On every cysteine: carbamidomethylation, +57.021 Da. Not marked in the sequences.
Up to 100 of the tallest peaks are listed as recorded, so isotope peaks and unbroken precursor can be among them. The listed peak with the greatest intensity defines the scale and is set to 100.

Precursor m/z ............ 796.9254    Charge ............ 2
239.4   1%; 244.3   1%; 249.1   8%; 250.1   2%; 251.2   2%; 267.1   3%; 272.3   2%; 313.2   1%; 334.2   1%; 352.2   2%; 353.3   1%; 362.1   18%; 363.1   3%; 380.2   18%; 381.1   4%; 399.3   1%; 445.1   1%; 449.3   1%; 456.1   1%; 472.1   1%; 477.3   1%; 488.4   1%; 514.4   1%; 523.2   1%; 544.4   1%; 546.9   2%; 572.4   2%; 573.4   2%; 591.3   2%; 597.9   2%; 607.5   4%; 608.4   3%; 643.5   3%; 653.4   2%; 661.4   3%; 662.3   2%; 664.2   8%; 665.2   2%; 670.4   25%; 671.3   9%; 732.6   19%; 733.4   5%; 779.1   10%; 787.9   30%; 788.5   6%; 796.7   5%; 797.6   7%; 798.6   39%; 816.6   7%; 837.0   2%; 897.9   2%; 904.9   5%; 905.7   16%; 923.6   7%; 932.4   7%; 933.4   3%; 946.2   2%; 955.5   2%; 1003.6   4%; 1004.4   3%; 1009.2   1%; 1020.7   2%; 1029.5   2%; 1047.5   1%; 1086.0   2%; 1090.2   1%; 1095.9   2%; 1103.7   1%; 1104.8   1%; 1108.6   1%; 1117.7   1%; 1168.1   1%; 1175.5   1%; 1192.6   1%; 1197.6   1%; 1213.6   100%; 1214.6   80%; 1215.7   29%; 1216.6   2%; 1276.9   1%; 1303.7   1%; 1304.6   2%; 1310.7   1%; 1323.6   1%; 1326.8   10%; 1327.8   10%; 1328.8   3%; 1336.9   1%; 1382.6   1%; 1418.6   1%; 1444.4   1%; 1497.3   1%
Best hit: (+42.01)-SHIPLAFDPTSIPR
Est. probability: 0.85
Modifications: acetylation on the N-terminus
Calculated monoisotopic mass: 1591.8358 Da
Bonds covered: 8 of 13
Source protein: Nuclear receptor corepressor 2 (NCOR2, Q9Y618)
Residues: 1626-1639
Taxon: Homo sapiens
Observed mass: 1591.836 Da
Stretches of unproven order: P4-L5, F7-D8, T10-I12, P13-R14
Interpreted peaks:
b2-H2O	249.1
b2	267.1
y2	272.3
b3-H2O	362.1
b3-H2O iso1	363.1
b3	380.2
b3 iso1	381.1
b5-H2O	572.4
y11++	607.5
b6-H2O	643.5
y6-NH3	653.4
b6	661.4
y12++	664.2
y6	670.4
y6 iso1	671.3
y13++	732.6
prec-H2O++	787.9
b8-H2O	905.7
b8	923.6
y8	932.4
y8 iso1	933.4
y9	1003.6
y9 iso1	1004.4
b9	1020.7
y11	1213.6
y11 iso1	1214.6
y12	1326.8
y12 iso1	1327.8

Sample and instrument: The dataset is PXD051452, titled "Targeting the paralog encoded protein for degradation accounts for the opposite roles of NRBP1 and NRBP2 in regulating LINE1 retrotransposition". Organism: Homo sapiens. Enzyme: trypsin. Low-resolution MS/MS; allow 0.5 m/z on fragment masses.